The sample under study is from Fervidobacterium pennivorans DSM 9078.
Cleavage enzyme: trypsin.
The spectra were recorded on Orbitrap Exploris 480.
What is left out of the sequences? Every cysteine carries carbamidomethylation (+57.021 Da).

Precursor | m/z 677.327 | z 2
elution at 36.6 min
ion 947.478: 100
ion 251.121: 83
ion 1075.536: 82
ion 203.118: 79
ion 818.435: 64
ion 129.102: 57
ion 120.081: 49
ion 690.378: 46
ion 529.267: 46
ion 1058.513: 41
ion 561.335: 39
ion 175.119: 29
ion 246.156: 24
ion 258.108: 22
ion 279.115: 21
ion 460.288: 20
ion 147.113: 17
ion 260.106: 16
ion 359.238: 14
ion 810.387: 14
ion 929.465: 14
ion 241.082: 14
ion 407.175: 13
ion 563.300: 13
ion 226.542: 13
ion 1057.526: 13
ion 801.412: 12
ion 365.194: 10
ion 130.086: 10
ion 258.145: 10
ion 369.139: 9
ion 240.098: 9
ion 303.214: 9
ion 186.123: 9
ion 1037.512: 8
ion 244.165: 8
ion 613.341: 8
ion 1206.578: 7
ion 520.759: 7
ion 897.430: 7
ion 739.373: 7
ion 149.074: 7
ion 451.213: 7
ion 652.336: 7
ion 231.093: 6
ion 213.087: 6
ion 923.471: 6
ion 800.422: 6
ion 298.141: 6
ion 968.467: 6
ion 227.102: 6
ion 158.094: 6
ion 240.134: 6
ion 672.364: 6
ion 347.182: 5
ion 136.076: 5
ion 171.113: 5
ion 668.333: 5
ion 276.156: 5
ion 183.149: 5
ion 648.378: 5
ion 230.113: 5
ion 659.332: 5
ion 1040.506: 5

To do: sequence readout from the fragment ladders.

With m/z 677.327 and charge 2+, the precursor has a neutral mass of 1352.639 Da.

y ladder, starting at 19.018 for water plus a proton, read from the C-terminus:
y1 175.119: +156.101 = R
y2 246.156: +71.037 = A
y3 359.238: +113.082 = L/I
y4 460.288: +101.050 = T
y5 561.335: +101.047 = T
y6 690.378: +129.043 = E
y7 818.435: +128.057 = Q
y8 947.478: +129.043 = E
y9 1075.536: +128.058 = Q
y10 1206.578: +131.042 = M
From the final y ion to the whole peptide (MH+): 147.07 = F

b series, read from the N-terminus, beginning at a proton (1.007):
b2 279.115: +278.108 = possibly D + Y, or F + M
b3 407.175: +128.060 = Q

FMQEQETTIAR is the matched peptide, and its calculated mass is 1352.639 Da. These steps cannot tell L from I.

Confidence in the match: 99%
What each peak is:
175.119  y1
246.156  y2
359.238  y3
460.288  y4
561.335  y5
690.378  y6
818.435  y7
947.478  y8
1075.536  y9
1206.578  y10
279.115  b2
407.175  b3
158.094  y1-17
672.364  y6-18
800.422  y7-18
801.412  y7-17
929.465  y8-18
1057.526  y9-18
1058.513  y9-17
529.267  y9-18^2
251.121  a2
230.113  int(QE-28)
240.098  int(QE-18)
258.108  int(QE)
260.106  int(MQ)
120.081  immonium F